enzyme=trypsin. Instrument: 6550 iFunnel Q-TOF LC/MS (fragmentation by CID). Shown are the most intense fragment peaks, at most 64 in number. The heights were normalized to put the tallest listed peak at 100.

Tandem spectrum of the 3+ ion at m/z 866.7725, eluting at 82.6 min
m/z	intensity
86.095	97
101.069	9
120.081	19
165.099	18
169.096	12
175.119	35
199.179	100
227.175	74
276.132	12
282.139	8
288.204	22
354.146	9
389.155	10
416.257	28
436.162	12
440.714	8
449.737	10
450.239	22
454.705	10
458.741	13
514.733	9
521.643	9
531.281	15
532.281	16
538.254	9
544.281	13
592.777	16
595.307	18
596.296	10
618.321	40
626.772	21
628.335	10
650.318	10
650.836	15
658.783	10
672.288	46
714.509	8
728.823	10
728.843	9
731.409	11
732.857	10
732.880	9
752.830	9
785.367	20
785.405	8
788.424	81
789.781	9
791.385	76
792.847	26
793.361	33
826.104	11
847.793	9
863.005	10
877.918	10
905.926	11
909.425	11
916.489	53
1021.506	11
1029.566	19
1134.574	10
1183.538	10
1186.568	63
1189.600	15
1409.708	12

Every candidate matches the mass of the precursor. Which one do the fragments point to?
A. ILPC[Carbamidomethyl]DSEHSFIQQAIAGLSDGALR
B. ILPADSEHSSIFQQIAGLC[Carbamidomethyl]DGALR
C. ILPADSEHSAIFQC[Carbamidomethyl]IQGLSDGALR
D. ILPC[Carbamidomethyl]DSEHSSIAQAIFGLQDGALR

(C)
The number of matched b and y ions is 11 for A, 6 for B, 20 for C and 6 for D.

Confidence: very strong, 99%
Fragment matches:
199.179  a2
86.095  Imm-L/I
788.424  y8
791.385  y22^3
227.175  b2
1186.568  y22^2
916.489  y9
618.321  y6
175.119  y1
416.257  y4
450.239  y9-17^2
288.204  y2
785.367  b14^2
120.081  Imm-F
1029.566  y10
595.307  y11^2
1189.600  y11
531.281  y5
458.741  y9^2
169.096  internal PA
436.162  internal FQC[Carbamidomethyl]
1409.708  b13
276.132  internal FQ
905.926  b16^2
731.409  y7
1021.506  b10
449.737  y9-18^2
1134.574  b11
732.857  y13^2
650.318  y12-18^2